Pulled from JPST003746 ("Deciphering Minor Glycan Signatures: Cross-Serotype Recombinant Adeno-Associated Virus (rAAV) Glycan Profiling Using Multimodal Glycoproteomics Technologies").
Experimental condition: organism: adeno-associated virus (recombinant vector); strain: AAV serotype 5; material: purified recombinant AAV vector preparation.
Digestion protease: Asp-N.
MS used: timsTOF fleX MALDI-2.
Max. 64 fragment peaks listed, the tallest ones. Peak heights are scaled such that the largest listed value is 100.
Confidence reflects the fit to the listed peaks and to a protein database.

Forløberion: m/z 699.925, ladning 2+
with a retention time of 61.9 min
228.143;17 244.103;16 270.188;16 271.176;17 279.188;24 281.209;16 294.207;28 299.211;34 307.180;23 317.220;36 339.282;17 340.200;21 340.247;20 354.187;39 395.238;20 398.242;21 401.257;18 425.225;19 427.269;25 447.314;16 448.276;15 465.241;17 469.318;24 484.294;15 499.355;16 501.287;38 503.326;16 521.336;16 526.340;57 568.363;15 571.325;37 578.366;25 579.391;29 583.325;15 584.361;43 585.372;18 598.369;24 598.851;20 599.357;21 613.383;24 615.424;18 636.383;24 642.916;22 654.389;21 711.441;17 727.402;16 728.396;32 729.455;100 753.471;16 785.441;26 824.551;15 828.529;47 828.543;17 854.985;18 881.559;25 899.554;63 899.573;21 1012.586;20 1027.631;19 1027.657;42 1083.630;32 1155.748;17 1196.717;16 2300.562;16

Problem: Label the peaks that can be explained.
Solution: 299.211: y3-18; 317.220: y3; 571.325: b6; 598.369: b13^2; 615.424: y6; 727.402: b8; 729.455: y8; 828.529: y9; 899.573: y10; 1027.657: y11; 1155.748: y12

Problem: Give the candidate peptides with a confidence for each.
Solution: DGAKKAVGGLGKLGK
Posterior probability: 0.99
Other candidates: -

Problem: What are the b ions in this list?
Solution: b6, b8 and b13.

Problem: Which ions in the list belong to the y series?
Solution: y3, y6, y8, y9, y10, y11 and y12.